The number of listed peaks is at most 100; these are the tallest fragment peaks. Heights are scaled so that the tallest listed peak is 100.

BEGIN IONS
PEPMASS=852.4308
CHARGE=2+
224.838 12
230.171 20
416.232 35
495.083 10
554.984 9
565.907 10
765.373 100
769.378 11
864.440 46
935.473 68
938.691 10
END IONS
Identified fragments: {"y9": 769.38, "b2 +(tmt)-GE": 416.23, "b5 +PHD": 765.37, "b6 +V": 864.44, "b7 +A": 935.47, "cleaved tag": 230.17}
Possible peptides:
1. (tmt)-GEPHDVAPNGPSAGGL: 0.90
Modifications: a TMT 6/10/11-plex tag on the N-terminus; Chemical formula: C70[13C]4H115N20[15N]O25; Calculated mass: 1702.8478 Da; Matched intensity: 85%; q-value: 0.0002; Protein match: Serine/threonine-protein kinase PAK 4 (PAK4, O96013); Precursor neutral mass: 1702.847 Da; Specificity: one end was not made by the enzyme

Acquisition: The sample analysed here came from Homo sapiens. Experimental condition: material: lysate mix of HEK293, K-562, HepG2 cells and placenta; method: kinobeads pull-down, TMT labelled. Protein digestion was performed with trypsin.